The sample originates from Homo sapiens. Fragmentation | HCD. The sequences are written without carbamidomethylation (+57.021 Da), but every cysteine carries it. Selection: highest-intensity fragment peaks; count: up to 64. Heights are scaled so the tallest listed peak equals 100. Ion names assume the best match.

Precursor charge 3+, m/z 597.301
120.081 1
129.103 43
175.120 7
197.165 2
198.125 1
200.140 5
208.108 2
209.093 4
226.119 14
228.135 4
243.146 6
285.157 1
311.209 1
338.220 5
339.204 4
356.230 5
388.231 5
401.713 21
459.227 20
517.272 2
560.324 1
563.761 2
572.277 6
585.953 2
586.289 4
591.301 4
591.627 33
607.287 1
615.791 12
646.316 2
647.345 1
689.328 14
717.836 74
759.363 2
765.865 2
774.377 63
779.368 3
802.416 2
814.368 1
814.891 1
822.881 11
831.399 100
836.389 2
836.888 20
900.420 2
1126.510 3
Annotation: 175.120 [y1 +R]; 388.231 [y3 +NV]; 517.272 [y4 +E]; 646.316 [y5 +E]; 802.416 [y6 +R]; 401.713 [y6^2]; 459.227 [y7^2 +D]; 572.277 [y9^2 +PE]; 615.791 [y10^2 +S]; 689.328 [y11^2 +F]; 717.836 [y12^2 +G]; 774.377 [y13^2 +L]; 831.399 [y14^2 +N]; 243.146 [b2 +KN]; 356.230 [b3 +L]; 560.324 [b5 +GF]; 900.420 [y7-NH3]; 1126.510 [y9-NH3]; 563.761 [y9-NH3^2]; 765.865 [y13-NH3^2]; 822.881 [y14-NH3^2]; 226.119 [b2-NH3]; 338.220 [b3-H2O]; 339.204 [b3-NH3]; 198.125 [b4-H2O^2]; 591.301 [p-H2O^3]; 591.627 [p-NH3^3]; 200.140 [int(NL-CO)]; 228.135 [int(NL)]; 285.157 [int(NLG)]; 120.081 [immonium F]
Likeliest peptide: KNLGFSPEDREENVR - 99%
Calculated mass: 1788.8755 Da
Matched intensity: 83%
Bond coverage: 12 of 14
Source protein: Bifunctional 3'-phosphoadenosine 5'-phosphosulfate synthase 1 (PAPSS1, O43252)
Protein positions: 97-111
Protein's organism: Homo sapiens
Measured neutral mass: 1788.881 Da
Order not fixed by the main ion series: P7-E8, N13-V14